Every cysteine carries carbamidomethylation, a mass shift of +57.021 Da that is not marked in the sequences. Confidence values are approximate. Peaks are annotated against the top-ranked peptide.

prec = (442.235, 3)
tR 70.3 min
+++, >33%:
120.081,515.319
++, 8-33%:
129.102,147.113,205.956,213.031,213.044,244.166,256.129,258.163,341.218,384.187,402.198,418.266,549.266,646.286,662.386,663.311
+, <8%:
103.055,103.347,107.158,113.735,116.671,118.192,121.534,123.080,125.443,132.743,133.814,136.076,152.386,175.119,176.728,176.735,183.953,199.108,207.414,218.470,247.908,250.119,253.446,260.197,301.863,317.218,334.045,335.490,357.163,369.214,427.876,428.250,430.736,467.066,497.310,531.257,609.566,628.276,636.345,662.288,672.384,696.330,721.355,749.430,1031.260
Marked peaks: y1 +K 147.113; y2 +I 260.197; y3 +G 317.218; y4 +T 418.266; y5 +P 515.319; y5^2 258.163; y6 +F 662.386; b4 402.198; b5 +F 549.266; b6 +N 663.311; y1-18 129.102; y5-18 497.310; b4-18 384.187; b5-18 531.257; b6-17 646.286; internal PT 199.108; internal PTG 256.129; internal PTGI 369.214; imm. F 120.081
Peptide candidates:
* KGESFNFPTGIK, probability 99%
Elemental formula: C61H93N15O18
Matched intensity: 57%
Bond coverage: 8 of 11
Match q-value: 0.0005
Protein: Calsyntenin-2 (CLSTN2, A0A2B4S5H8)
Location: 767-778
Taxon: Stylophora pistillata

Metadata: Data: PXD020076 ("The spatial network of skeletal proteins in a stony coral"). Taxonomy: Stylophora pistillata. The study maps spatial protein–protein interactions among the organic matrix proteins embedded in the skeleton of the stony coral Stylophora pistillata. Cleaned, powdered skeleton was chemically cross-linked with BS3, then decalcified in EDTA, giving EDTA-soluble and EDTA-insoluble protein fractions. Cross-linked peptides were identified by tandem mass spectrometry to build interaction networks. Experimental condition: material: skeleton (cleaned skeletal powder); treatment: BS3 cross-linking; extract: EDTA-soluble skeletal organic matrix. Enzymatic digestion was performed using trypsin. The peptides were measured on Q Exactive HF.